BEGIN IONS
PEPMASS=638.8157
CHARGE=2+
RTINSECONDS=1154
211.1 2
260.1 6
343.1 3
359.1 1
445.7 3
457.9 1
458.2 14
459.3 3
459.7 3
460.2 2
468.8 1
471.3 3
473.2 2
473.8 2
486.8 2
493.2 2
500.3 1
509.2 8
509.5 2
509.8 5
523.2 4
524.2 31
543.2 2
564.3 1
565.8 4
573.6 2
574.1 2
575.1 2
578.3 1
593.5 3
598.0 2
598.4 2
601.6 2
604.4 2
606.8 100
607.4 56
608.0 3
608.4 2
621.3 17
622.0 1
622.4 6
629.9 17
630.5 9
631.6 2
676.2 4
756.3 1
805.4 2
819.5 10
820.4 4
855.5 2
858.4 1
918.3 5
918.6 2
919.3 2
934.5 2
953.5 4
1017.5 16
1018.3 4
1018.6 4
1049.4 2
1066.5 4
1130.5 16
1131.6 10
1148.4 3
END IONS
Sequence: ARDDAM[Oxidation]QNVLK
Confidence: 0.99
Formula: C51H89N17O19S
Error: -5.7 ppm
Bonds covered: 8 of 10
Species: Prymnesium parvum
Measured neutral mass: 1275.617 Da
Assignments:
* 260.1 = y2
* 343.1 = b3
* 458.2 = b4
* 459.3 = b4 iso1
* 473.2 = y4
* 509.2 = b9++
* 629.9 = precursor-H2O++
* 676.2 = b6
* 819.5 = y7
* 820.4 = y7 iso1
* 918.3 = b8
* 1017.5 = b9
* 1049.4 = y9
* 1130.5 = b10
* 1131.6 = b10 iso1

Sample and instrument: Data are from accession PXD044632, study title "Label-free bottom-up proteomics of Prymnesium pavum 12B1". Biological source: Prymnesium parvum. For digestion, trypsin was used. MS instrument: Orbitrap Fusion | fragmentation: CID. Fragment masses are of low resolution, good to about 0.5 m/z.